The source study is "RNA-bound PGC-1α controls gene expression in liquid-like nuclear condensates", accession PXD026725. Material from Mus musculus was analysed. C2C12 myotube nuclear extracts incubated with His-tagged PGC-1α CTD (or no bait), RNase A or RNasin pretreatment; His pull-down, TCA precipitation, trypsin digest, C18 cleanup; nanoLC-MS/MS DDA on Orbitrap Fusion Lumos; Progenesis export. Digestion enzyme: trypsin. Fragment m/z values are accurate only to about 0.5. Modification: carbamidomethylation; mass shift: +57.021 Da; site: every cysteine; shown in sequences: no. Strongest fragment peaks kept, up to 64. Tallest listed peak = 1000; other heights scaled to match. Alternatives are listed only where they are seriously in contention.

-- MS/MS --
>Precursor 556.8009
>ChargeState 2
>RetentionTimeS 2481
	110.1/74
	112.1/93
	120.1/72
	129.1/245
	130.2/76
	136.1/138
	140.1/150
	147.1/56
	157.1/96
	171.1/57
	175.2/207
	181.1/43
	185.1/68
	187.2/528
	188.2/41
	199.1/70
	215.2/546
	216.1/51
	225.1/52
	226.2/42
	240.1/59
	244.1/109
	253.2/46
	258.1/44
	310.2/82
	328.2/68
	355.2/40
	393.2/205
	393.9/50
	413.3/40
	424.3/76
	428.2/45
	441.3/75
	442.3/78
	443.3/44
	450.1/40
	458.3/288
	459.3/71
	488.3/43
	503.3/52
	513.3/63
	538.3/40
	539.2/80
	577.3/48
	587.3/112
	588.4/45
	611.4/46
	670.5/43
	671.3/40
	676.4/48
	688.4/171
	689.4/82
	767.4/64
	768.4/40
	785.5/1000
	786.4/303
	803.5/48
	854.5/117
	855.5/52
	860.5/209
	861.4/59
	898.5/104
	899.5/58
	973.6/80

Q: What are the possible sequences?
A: TLIPTEPADR - confident

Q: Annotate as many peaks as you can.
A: 175.2 -> y1+; 458.3 -> y4+; 587.3 -> y5+; 688.4 -> y6+; 785.5 -> y7+; 393.2 -> y7++; 898.5 -> y8+; 215.2 -> b2+; 328.2 -> b3+; 157.1 -> y1-H2O+; 441.3 -> y4-NH3+; 767.4 -> y7-H2O+; 310.2 -> b3-H2O+; 187.2 -> a2+; 459.3 -> y4+ isotope; 588.4 -> y5+ isotope; 689.4 -> y6+ isotope; 786.4 -> y7+ isotope; 899.5 -> y8+ isotope